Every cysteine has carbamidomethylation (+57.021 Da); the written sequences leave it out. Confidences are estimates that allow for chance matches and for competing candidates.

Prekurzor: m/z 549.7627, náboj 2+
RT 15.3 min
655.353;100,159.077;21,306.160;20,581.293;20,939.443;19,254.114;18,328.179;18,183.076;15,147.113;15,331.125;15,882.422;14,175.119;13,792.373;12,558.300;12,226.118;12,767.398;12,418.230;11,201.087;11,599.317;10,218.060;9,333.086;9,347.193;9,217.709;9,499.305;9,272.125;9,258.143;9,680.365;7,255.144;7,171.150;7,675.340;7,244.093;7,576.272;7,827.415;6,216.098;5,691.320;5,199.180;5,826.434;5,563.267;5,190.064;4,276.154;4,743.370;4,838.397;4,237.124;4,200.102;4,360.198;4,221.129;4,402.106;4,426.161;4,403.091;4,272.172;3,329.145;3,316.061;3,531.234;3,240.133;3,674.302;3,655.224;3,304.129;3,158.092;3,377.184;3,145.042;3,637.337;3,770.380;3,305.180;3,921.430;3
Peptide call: [Acetyl]-ASAGDPPTGQR
Conf.: very strong
Mods: acetylation on the N-terminus; Calculated monoisotopic mass: 1097.5102 Da; Intensity explained: 41%; Backbone bonds with an ion: 7 of 10; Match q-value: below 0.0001; Organism: Bos taurus; Neutral mass: 1097.511 Da; Residues whose order the peaks leave open: A1-S2, P7-T8, G9-Q10
Peak identities: y1-NH3 = 158.092; y1 = 175.119; b2-H2O = 183.076; b2 = 201.087; internal-SAG = 216.098; internal-AGD = 244.093; b3-H2O = 254.114; b3 = 272.125; y6++ = 328.179; b4 = 329.145; internal-SAGD = 331.125; y3 = 360.198; y7-NH3++ = 377.184; b5-H2O = 426.161; y5 = 558.300; y6-H2O = 637.337; y6 = 655.353; y7 = 770.380
Probably mixed in: CGDSVYAAEK (2+, m/z 550.24): y1 = 147.113; b2 = 218.060; y2 = 276.154; b3 = 333.086; y3 = 347.193; y4 = 418.230; y5 = 581.293; y6 = 680.365; y7 = 767.398; y8 = 882.422; y9 = 939.443

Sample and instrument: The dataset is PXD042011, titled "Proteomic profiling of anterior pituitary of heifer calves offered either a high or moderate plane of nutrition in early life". This one is from Bos taurus. Conditions of this sample: material: anterior pituitary; time: 21 weeks of age. Digested with trypsin. Run on Q Exactive HF, fragmented with HCD.